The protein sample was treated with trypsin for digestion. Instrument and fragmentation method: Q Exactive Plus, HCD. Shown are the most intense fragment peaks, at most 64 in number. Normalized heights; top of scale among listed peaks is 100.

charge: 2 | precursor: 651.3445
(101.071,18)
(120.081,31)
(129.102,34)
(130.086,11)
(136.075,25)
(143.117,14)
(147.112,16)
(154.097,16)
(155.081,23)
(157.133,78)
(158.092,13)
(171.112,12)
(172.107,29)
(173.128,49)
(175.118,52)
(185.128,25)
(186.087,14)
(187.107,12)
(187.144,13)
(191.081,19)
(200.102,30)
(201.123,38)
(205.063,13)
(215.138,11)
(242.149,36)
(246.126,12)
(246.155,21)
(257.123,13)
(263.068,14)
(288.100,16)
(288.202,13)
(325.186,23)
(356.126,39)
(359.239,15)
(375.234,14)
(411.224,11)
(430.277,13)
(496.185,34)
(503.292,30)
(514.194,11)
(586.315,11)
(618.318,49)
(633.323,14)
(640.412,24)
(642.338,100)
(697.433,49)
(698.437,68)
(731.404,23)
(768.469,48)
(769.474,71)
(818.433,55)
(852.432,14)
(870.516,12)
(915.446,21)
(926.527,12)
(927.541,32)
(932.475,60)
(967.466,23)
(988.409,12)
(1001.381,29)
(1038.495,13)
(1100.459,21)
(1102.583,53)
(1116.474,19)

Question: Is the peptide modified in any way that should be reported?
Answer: No modification to report.

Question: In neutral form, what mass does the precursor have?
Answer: Take the m/z, subtract 1.00728, multiply what remains by 2, and you get 1300.674 Da.

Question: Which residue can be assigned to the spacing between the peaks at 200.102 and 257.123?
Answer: The peaks are 57.021 apart, matching glycine (G) with residue mass 57.021.

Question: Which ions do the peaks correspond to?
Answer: 101.071 = a1, 158.092 = y1-NH3, 172.107 = a2, 175.118 = y1, 200.102 = b2, 242.149 = internal-AGL, 257.123 = b3, 288.202 = y2, 375.234 = y3, 503.292 = y4, 618.318 = y5, 642.338 = p-H2O 2+, 731.404 = y6, 818.433 = y7, 915.446 = y8-NH3, 932.475 = y8, 1102.583 = y10

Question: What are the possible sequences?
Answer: QAGLNSIDQSLR (secure, 99%)

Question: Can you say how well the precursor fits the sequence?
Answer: Calc. m/z 651.3440, error +0.7 ppm.